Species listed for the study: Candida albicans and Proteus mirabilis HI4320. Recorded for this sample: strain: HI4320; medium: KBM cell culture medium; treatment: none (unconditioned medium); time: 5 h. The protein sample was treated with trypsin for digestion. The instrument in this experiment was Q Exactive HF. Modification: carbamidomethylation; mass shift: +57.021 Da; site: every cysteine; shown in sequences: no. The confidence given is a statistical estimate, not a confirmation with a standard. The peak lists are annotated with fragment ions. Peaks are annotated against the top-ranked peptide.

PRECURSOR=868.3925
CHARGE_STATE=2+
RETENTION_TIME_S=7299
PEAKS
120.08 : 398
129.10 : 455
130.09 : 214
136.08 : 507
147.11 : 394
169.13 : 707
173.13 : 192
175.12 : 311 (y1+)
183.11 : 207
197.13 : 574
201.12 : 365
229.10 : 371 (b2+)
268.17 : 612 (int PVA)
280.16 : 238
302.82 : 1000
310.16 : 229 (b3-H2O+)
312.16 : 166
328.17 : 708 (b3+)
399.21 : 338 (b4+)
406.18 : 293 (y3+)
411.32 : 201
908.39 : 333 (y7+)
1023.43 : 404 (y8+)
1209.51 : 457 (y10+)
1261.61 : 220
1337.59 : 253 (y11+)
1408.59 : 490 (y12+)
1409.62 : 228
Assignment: MPVAQSVDELMEACR, confident
Chemical formula: C70H118N20O25S3 | Precursor error: -2.0 ppm | Matched intensity: 44% | Taxon: Proteus mirabilis | Neutral mass: 1734.770 Da | Stretches of unproven order: M1-P2, S6-V7, E9-E12, A13-C14